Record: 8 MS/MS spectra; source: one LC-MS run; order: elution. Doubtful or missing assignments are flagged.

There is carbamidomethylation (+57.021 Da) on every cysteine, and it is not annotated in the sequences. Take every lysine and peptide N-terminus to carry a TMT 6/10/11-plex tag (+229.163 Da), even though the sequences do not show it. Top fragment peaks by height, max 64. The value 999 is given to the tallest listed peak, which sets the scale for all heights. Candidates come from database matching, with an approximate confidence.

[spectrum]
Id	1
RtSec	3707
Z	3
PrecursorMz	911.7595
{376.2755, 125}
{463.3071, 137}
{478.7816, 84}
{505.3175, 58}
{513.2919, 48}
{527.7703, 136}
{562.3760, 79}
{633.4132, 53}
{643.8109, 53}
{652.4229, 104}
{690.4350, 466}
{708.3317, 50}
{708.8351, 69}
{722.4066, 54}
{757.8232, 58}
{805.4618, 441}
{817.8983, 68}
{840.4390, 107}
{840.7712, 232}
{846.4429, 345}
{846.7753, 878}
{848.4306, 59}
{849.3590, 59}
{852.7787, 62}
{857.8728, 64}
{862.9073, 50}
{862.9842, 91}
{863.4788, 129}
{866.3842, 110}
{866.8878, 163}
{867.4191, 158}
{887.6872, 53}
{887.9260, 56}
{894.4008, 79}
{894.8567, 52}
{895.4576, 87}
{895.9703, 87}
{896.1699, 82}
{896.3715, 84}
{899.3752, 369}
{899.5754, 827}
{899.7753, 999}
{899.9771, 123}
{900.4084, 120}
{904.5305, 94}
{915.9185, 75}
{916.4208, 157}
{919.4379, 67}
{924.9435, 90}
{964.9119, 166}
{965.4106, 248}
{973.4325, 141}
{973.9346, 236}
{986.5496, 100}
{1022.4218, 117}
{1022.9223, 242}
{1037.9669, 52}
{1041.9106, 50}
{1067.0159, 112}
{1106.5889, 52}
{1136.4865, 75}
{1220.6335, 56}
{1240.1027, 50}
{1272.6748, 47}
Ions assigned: 376.2755 [y1], 463.3071 [y2], 562.3760 [y3], 633.4132 [y4], 690.4350 [y5], 805.4618 [y6], 904.5305 [y7], 1106.5889 [y9], 1220.6335 [y10], 527.7703 [b5++], 964.9119 [b12++], 1022.4218 [b13++], 478.7816 [b5-H3PO4++], 643.8109 [b7-H3PO4++], 708.3317 [b8-H3PO4++], 866.3842 [b11-H3PO4++], 915.9185 [b12-H3PO4++], 973.4325 [b13-H3PO4++], 708.8351 [b8-H3PO4++ 13C], 866.8878 [b11-H3PO4++ 13C], 916.4208 [b12-H3PO4++ 13C], 965.4106 [b12++ 13C], 973.9346 [b13-H3PO4++ 13C], 1022.9223 [b13++ 13C]
Match: KAS[Phospho]NDS[Phospho]YENSDVN[Deamidated]GAVSK
Confidence: good
Competing matches: -
Formula: C100[13C]12H182N25[15N]3O46P2; Error: +0.5 ppm; Explained intensity: 36%; Bonds covered: 10 of 17

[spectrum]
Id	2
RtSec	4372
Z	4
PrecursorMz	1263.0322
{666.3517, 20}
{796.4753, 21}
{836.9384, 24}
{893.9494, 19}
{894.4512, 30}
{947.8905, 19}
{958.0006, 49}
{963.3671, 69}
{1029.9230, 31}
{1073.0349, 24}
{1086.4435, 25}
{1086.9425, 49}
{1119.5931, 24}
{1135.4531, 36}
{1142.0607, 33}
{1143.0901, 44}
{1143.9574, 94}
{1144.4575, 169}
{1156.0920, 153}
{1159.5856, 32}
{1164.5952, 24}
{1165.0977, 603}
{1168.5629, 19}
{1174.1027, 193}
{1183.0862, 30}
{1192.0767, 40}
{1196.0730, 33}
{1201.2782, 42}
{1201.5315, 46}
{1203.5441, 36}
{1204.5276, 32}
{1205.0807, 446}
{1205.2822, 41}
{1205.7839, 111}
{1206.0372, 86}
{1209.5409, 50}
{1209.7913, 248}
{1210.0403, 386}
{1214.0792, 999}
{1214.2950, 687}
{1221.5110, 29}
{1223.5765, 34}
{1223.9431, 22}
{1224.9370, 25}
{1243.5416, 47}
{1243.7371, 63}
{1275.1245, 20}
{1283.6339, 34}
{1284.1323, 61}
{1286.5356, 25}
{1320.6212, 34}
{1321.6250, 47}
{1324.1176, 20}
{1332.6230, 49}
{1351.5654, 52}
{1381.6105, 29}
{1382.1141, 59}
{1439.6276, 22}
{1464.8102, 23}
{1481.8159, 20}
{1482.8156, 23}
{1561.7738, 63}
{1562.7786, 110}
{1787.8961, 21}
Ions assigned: 666.3517 [y9++], 836.9384 [y12++], 958.0006 [y14++], 1381.6105 [y21++], 1351.5654 [b10], 947.8905 [b14++], 1086.4435 [b16++], 1143.9574 [b17++], 1332.6230 [y21-H3PO4++], 1135.4531 [b17-NH3++], 1086.9425 [b16++ 13C], 1144.4575 [b17++ 13C], 1382.1141 [y21++ 13C]
Match: DSTENNMNTDEHNYYNN[Deamidated]GNIS[Phospho]S[Phospho]NDLENNIQTNNRNNNK at M+1
Confidence: tentative
Competing matches: -

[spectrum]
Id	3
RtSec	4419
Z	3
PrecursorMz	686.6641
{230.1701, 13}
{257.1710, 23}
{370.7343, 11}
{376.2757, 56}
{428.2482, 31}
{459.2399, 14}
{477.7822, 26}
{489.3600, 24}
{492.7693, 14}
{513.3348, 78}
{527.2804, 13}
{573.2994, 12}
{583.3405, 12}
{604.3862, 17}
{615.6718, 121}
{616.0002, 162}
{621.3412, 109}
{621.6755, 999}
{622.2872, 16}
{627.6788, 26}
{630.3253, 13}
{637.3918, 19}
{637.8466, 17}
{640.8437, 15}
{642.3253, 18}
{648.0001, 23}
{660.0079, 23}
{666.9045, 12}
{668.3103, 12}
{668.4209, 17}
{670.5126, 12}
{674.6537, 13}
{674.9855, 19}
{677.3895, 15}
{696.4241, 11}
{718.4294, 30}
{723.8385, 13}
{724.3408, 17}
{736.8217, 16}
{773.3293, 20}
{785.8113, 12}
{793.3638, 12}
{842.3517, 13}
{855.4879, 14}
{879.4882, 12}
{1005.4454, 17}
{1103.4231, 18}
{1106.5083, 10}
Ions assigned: 376.2757 [y1], 513.3348 [y2], 257.1710 [y2++], 370.7343 [y4++], 855.4879 [y5], 428.2482 [y5++], 477.7822 [y6++], 459.2399 [b2], 1103.4231 [b7], 1005.4454 [b7-H3PO4], 230.1701 [tag ion]
Match: NDS[Phospho]NTFDVDNLHK at M+1
Confidence: tentative
Competing matches: NDSNT[Phospho]FDVDNLHK at M+1 [speculative]

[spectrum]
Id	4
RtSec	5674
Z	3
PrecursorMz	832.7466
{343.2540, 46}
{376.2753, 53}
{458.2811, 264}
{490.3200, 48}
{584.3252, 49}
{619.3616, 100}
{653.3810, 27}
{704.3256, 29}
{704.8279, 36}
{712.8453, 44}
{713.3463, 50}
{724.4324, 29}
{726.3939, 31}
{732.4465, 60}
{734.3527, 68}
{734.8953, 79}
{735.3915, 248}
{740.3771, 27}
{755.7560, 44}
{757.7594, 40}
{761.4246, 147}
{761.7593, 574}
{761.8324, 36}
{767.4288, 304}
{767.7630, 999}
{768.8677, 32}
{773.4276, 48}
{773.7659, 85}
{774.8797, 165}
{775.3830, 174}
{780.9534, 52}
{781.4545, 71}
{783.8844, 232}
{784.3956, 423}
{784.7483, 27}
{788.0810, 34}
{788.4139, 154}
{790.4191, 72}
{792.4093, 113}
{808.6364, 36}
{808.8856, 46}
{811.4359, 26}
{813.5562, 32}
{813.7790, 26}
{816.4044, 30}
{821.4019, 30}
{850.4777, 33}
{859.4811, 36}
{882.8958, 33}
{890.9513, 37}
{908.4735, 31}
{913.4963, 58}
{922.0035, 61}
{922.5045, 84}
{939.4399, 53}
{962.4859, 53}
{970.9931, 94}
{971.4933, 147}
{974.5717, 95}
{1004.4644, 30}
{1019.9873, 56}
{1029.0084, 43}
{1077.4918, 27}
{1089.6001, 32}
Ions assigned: 376.2753 [y1], 490.3200 [y2], 619.3616 [y3], 732.4465 [y4], 974.5717 [y6], 1089.6001 [y7], 780.9534 [y9++], 1019.9873 [y13++], 1077.4918 [y14++], 343.2540 [b1], 458.2811 [b2], 704.3256 [b8++], 761.8324 [b9++], 882.8958 [b11++], 939.4399 [b12++], 970.9931 [y13-H3PO4++], 584.3252 [b4-H3PO4], 712.8453 [b9-H3PO4++], 704.8279 [b8++ 13C], 713.3463 [b9-H3PO4++ 13C], 781.4545 [y9++ 13C], 971.4933 [y13-H3PO4++ 13C]
Match: IN[Deamidated]GS[Phospho]SS[Phospho]NKDELIENK
Confidence: fair
Competing matches: -

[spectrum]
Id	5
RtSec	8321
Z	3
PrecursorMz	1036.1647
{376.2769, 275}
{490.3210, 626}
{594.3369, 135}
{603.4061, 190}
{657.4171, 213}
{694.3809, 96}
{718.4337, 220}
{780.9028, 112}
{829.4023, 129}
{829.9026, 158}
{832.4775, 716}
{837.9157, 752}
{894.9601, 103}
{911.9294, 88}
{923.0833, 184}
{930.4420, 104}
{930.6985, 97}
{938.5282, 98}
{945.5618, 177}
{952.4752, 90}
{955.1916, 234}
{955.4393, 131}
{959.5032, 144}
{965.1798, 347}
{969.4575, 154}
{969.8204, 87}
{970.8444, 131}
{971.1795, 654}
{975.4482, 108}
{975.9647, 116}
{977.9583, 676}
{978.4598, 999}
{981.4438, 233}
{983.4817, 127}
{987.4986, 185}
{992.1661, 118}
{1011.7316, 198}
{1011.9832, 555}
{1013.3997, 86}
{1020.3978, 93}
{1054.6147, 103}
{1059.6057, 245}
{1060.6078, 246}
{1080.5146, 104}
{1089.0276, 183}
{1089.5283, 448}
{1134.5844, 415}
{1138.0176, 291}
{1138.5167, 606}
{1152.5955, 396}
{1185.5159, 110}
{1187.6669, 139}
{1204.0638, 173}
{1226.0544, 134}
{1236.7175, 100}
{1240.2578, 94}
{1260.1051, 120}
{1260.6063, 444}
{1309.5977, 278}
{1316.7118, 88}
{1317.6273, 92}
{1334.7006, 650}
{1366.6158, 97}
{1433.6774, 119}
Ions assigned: 376.2769 [y1], 490.3210 [y2], 603.4061 [y3], 718.4337 [y4], 832.4775 [y5], 945.5618 [y6], 1059.6057 [y7], 1187.6669 [y8], 594.3369 [y8++], 1316.7118 [y9], 694.3809 [y10++], 837.9157 [y13++], 977.9583 [y15++], 657.4171 [b4], 952.4752 [b6], 1152.5955 [b8], 829.4023 [y13-NH3++], 1054.6147 [b8-H3PO4], 1134.5844 [b8-H2O], 1334.7006 [b10-H3PO4], 829.9026 [y13-NH3++ 13C], 978.4598 [y15++ 13C], 1060.6078 [y7 13C]
Match: NSILS[Phospho]QTVS[Phospho]LN[Deamidated]GDAEQNINDINK
Confidence: good
Competing matches: -
Formula: C118[13C]8H212N32[15N]2O52P2; Error: +1.6 ppm; Explained intensity: 50%; Bonds covered: 14 of 22

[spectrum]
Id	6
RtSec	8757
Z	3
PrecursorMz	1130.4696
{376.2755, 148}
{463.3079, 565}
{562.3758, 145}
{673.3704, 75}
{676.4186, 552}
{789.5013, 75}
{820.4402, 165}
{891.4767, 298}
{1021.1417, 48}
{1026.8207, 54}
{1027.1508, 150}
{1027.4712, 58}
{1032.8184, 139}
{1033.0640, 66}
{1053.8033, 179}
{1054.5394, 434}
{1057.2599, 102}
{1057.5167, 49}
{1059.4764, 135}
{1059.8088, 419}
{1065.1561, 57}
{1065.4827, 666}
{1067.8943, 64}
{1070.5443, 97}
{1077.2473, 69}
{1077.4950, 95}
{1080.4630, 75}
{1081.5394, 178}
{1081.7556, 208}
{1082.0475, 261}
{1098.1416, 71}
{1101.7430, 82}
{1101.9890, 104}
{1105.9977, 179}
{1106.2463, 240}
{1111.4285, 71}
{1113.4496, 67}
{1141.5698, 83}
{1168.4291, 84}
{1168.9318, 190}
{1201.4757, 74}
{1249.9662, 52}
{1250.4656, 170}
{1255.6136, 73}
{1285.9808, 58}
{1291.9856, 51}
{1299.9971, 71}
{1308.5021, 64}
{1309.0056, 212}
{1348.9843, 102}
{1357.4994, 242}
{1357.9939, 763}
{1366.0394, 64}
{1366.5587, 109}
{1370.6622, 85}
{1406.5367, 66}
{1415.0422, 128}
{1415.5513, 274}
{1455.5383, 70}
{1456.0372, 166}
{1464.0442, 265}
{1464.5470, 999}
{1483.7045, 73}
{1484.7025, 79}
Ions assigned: 376.2755 [y1], 463.3079 [y2], 562.3758 [y3], 676.4186 [y4], 789.5013 [y5], 1070.5443 [y7], 1067.8943 [y15++], 1168.4291 [y17++], 1249.9662 [y18++], 673.3704 [b4], 820.4402 [b5], 891.4767 [b6], 1054.5394 [b7], 1141.5698 [b8], 1255.6136 [b9], 1483.7045 [b11], 1168.9318 [y17++ 13C], 1484.7025 [b11 13C]
Match: QLSDFAYSNNNS[Phospho]T[Phospho]DDEES[Phospho]NINVSK
Confidence: good
Competing matches: -
Formula: C126[13C]8H210N33[15N]2O61P3; Error: +1.2 ppm; Explained intensity: 29%; Bonds covered: 13 of 23

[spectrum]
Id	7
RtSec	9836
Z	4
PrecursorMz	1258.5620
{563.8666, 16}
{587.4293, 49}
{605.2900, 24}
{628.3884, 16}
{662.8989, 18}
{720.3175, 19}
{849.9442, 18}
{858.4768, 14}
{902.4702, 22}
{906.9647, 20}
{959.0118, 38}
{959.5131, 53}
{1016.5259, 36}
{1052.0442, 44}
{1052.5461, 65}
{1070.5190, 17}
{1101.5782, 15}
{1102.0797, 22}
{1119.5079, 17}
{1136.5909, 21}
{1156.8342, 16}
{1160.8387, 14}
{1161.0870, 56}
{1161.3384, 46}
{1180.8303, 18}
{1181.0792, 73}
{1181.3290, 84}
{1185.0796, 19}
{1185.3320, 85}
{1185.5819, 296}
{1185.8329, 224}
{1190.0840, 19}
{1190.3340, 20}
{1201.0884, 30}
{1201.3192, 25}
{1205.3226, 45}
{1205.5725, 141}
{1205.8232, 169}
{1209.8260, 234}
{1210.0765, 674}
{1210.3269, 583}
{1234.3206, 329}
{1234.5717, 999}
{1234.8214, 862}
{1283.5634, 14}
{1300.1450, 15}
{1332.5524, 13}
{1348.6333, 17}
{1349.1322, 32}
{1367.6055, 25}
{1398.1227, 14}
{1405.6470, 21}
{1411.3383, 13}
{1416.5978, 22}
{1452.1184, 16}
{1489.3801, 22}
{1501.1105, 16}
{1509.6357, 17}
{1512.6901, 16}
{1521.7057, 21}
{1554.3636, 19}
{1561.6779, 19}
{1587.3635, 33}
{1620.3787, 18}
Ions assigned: 605.2900 [y5], 720.3175 [y6], 902.4702 [y13++], 959.0118 [y14++], 1016.5259 [y15++], 1052.0442 [y16++], 1101.5782 [y17++], 1185.0796 [y18++], 587.4293 [b1], 563.8666 [b6++], 628.3884 [b7++], 849.9442 [b10++], 906.9647 [b11++], 1119.5079 [b14++], 1348.6333 [y21-H3PO4++], 662.8989 [b8-H3PO4++], 1070.5190 [b14-H3PO4++], 959.5131 [y14++ 13C], 1052.5461 [y16++ 13C], 1102.0797 [y17++ 13C], 1349.1322 [y21-H3PO4++ 13C]
Match: KPLSIEES[Phospho]FENS[Phospho]EES[Phospho]EES[Phospho]VADIQQLEEKVDESDVR
Confidence: fair
Competing matches: KPLS[Phospho]IEESFENS[Phospho]EES[Phospho]EES[Phospho]VADIQQLEEKVDESDVR [speculative]

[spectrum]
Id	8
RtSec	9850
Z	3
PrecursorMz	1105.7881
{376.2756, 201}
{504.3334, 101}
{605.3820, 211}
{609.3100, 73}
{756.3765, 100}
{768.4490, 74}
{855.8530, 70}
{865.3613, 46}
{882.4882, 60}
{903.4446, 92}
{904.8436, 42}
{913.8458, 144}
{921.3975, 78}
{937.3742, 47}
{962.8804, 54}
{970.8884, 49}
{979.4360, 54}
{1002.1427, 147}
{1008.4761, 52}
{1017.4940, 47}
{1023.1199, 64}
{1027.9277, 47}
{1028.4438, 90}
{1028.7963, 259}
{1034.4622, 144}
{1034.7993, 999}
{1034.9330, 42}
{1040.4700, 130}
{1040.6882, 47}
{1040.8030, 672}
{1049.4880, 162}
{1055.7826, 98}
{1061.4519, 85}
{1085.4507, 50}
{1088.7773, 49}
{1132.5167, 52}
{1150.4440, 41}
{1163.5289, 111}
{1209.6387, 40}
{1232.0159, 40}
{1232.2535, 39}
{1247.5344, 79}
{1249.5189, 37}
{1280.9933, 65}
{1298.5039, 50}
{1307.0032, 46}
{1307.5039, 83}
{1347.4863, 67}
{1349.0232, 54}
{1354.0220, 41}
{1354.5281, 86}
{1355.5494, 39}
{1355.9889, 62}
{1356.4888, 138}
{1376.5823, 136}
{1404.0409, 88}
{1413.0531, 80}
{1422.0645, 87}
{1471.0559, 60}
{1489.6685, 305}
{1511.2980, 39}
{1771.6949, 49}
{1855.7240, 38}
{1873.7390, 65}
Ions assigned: 376.2756 [y1], 504.3334 [y2], 605.3820 [y3], 768.4490 [y4], 882.4882 [y5], 1049.4880 [y6], 1163.5289 [y7], 913.8458 [y12++], 1354.0220 [y19++], 609.3100 [b3], 756.3765 [b4], 903.4446 [b5], 1017.4940 [b6], 1132.5167 [b7], 1247.5344 [b8], 1376.5823 [b9], 1489.6685 [b10], 1771.6949 [b12], 904.8436 [y12-H2O++], 921.3975 [y13-H3PO4++], 1855.7240 [b13-NH3], 1354.5281 [y19++ 13C]
Match: ESYFFNDDEIS[Phospho]DTS[Phospho]LNS[Phospho]NYTQK
Confidence: tentative
Competing matches: ESYFFNDDEIS[Phospho]DT[Phospho]SLNS[Phospho]NYTQK [speculative]; ESYFFNDDEISDT[Phospho]S[Phospho]LNS[Phospho]NYTQK [speculative]

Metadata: The sample under study is from Plasmodium falciparum 3D7. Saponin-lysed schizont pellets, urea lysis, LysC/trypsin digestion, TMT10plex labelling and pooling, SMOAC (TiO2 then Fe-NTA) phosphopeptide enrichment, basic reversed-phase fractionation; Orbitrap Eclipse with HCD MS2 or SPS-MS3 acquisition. For digestion, trypsin was used. The peptide ions were fragmented by CID; the mass spectrometer was Orbitrap Eclipse.